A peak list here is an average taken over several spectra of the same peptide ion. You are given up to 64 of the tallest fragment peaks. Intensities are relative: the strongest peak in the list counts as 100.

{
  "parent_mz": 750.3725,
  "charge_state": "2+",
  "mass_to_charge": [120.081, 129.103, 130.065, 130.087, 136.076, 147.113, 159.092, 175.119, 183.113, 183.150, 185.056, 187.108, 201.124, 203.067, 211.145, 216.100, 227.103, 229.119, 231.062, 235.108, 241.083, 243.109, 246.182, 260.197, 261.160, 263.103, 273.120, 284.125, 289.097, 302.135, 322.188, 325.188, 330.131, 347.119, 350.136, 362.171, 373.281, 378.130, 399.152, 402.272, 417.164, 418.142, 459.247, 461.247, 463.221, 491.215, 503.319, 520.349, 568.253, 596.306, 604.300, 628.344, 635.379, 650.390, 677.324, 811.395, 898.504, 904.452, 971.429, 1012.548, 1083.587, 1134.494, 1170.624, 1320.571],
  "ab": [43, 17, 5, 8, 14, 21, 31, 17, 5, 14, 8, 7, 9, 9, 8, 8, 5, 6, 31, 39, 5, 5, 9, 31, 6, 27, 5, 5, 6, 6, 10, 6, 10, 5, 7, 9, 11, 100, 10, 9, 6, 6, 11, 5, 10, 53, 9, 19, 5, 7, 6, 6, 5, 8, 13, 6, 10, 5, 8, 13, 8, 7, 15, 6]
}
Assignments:
ion	m/z
y1 +K	147.11
y2 +V	246.18
y4 +GV	402.27
y5 +T	503.32
y6 +F	650.39
y8 +FT	898.50
y9 +N	1012.55
y10 +A	1083.59
y11 +S	1170.62
b2 +DD	231.06
b3 +V	330.13
b4 +S	417.16
y1-18	129.10
y1-17	130.09
b4-18	399.15
a2	203.07
a3	302.14
internal SAN	273.12
Imm-F	120.08
Ranked matches:
1) DDVSANFTFTGVVK (confidence 99%)
Monoisotopic mass: 1498.7304 Da
Intensity explained: 30%
Backbone bonds with an ion: 10 of 13

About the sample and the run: The sample is from Escherichia coli. The fragments were produced by HCD.